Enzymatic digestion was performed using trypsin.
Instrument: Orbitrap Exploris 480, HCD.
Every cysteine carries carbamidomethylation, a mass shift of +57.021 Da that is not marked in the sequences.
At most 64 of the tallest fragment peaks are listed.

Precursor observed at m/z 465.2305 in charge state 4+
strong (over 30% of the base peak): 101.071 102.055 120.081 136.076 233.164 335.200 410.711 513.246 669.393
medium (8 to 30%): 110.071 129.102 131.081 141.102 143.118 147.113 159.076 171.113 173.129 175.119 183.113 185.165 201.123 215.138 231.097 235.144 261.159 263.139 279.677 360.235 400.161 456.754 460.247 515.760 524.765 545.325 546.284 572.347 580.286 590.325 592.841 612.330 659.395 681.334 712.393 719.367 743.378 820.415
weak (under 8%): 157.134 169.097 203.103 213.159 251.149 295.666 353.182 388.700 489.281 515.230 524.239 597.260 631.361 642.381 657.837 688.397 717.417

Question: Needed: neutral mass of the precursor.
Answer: The m/z less the proton mass (1.00728), all multiplied by 4, is 1856.893 Da.

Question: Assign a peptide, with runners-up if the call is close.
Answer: DFHIPAEEVTETEGKR
Confidence: confident

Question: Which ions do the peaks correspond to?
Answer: {"imm. E": 102.06, "imm. F": 120.08, "y7^2": 410.71, "b4": 513.25, "y5": 590.33, "b3": 400.16, "y7": 820.42, "y1": 175.12, "imm. H": 110.07, "b6": 681.33, "y8^2": 460.25, "y6": 719.37, "y9-18^2": 515.76, "y9^2": 524.77, "y10-18^2": 580.29, "y3": 360.24, "y4": 489.28, "y5^2": 295.67}

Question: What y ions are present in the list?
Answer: y1, y3, y4, y5, y6, y7, y8 and y9.